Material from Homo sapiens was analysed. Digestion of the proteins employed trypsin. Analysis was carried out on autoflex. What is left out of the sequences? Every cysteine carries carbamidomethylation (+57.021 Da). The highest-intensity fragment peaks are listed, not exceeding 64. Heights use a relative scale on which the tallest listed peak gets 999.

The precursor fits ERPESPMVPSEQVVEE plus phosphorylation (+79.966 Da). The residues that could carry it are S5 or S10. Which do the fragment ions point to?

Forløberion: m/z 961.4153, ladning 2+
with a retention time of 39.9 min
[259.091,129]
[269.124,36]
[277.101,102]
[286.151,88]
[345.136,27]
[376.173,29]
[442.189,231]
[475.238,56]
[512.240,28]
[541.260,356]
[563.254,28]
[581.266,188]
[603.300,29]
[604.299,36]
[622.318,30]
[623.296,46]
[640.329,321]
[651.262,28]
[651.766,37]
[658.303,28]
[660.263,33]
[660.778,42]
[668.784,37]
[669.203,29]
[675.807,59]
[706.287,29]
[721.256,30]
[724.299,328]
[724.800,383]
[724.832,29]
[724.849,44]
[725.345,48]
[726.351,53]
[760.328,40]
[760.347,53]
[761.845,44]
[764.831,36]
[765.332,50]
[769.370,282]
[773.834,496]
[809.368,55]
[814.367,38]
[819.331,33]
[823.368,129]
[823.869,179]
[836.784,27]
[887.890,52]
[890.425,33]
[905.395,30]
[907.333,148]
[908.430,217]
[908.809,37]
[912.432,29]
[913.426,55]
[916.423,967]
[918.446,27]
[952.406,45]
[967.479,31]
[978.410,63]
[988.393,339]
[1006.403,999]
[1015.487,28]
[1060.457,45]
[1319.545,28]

Take b7 at 907.333, y8 at 916.423 and b8 at 1006.403: this evidence fits S5 and not S10. It is on S5, making the peptide ERPES[Phospho]PMVPSEQVVEE.

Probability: 99%
Assigned peaks: y2-H2O = 259.09, b2-NH3 = 269.12, y2 = 277.10, b2 = 286.15, y3 = 376.17, internal PSEQ = 442.19, y4 = 475.24, b4 = 512.24, internal PSEQV = 541.26, b5-H3PO4 = 581.27, y5 = 603.30, internal PSEQVV = 640.33, b11-H2O++ = 651.26, b11-NH3++ = 651.77, b11++ = 660.26, internal PES[Phospho]PMV = 721.26, b12++ = 724.30, b12++ isotope = 724.80, b13-H3PO4++ = 724.85, b13-H3PO4++ isotope = 725.35, b13-H2O++ = 764.83, b13-NH3++ = 765.33, b13++ = 773.83, b7-H3PO4 = 809.37, b14-H2O++ = 814.37, b14++ = 823.37, b14++ isotope = 823.87, b15++ = 887.89, b7 = 907.33, b8-H3PO4 = 908.43, precursor-H3PO4++ = 912.43, y8 = 916.42, precursor-H2O++ = 952.41, a8 = 978.41, b8-H2O = 988.39, b8 = 1006.40, y9 = 1015.49, b11 = 1319.55